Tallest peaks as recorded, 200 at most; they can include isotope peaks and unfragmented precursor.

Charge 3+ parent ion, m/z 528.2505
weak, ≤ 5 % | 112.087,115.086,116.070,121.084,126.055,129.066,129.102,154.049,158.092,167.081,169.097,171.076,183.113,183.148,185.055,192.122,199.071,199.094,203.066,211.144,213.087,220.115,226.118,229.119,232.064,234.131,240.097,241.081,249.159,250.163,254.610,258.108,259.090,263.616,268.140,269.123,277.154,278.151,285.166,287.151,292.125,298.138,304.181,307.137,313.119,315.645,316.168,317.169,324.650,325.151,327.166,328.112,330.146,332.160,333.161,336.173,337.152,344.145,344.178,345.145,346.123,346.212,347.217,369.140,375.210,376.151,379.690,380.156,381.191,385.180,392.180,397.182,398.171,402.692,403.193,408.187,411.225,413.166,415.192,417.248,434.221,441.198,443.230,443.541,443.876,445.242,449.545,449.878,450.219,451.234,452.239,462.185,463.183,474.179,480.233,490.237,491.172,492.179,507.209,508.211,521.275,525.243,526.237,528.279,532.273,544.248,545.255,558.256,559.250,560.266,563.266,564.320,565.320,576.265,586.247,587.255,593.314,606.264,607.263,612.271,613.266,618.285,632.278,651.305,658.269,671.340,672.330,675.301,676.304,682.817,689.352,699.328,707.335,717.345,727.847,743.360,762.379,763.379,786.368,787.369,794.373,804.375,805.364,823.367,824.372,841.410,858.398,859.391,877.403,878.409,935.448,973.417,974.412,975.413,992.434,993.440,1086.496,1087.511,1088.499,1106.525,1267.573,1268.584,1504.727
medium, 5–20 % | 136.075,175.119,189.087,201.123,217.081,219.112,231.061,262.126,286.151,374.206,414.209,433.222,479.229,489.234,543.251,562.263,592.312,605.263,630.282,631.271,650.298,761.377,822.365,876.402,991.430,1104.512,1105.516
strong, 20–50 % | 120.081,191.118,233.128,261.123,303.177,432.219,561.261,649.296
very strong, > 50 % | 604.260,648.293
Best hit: FAPYIDDLSEEQR, 0.99
Mods: none
Bonds covered: 11 of 12
Neutral mass: 1581.730 Da
Peak labels:
imm(R-NH3)	112.087
imm(F)	120.081
imm(F) 13C	121.084
imm(Y)	136.075
y1-NH3	158.092
int. AP	169.097
y1	175.119
int. LS-H2O	183.113
int. SE-CO	189.087
a2	191.118
a2 13C	192.122
int. SE-H2O	199.071
int. LS	201.123
int. DD-CO	203.066
int. SE	217.081
b2	219.112
b2 13C	220.115
int. ID	229.119
int. DD	231.061
int. DD 13C	232.064
int. PY-CO	233.128
int. PY-CO 13C	234.131
int. EQ-H2O	240.097
int. EE-H2O	241.081
int. YI-CO	249.159
int. YI-CO 13C	250.163
int. EQ	258.108
int. EE	259.090
int. PY	261.123
int. PY 13C	262.126
int. YI	277.154
y2-H2O	285.166
y2-NH3	286.151
y2-NH3 13C	287.151
y2	303.177
y2 13C	304.181
y5-H2O²⁺	315.645
b3	316.168
b3 13C	317.169
y5²⁺	324.650
y5²⁺ 13C	325.151
int. SEE-H2O	328.112
int. APY	332.160
int. APY 13C	333.161
int. IDD	344.145
int. SEE	346.123
int. PYI	374.206
int. PYI 13C	375.210
y6²⁺	381.191
int. YID	392.180
y3-H2O	414.209
y3-NH3	415.192
y3	432.219
y3 13C	433.222
int. APYI	445.242
a4	451.234
a4 13C	452.239
int. SEEQ	474.179
b4	479.229
b4 13C	480.233
int. PYID	489.234
int. PYID 13C	490.237
int. YIDD	507.209
int. YIDD 13C	508.211
y4-H2O	543.251
y9-NH3²⁺	544.248
y4	561.261
y4 13C	562.263
y4 13C2	563.266
a5	564.320
a5 13C	565.320
b5	592.312
b5 13C	593.314
int. PYIDD	604.260
int. PYIDD 13C	605.263
int. PYIDD 13C2	606.264
int. PYIDD 13C3	607.263
y5-H2O	630.282
y5-NH3	631.271
y5-NH3 13C	632.278
y5	648.293
y5 13C	649.296
y5 13C2	650.298
y5 13C3	651.305
y11²⁺	682.817
b6	707.335
int. PYIDDL	717.345
y6-H2O	743.360
y6	761.377
y6 13C	762.379
y6 13C2	763.379
a7	794.373
b7	822.365
b7 13C	823.367
b7 13C2	824.372
y7-H2O	858.398
y7	876.402
y7 13C	877.403
y7 13C2	878.409
b8	935.448
y8-H2O	973.417
y8	991.430
y8 13C	992.434
y8 13C2	993.440
y9-H2O	1086.496
y9	1104.512
y9 13C	1105.516
y9 13C2	1106.525
y10	1267.573
y10 13C	1268.584

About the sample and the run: Source species: Homo sapiens. How were the ions fragmented? By HCD.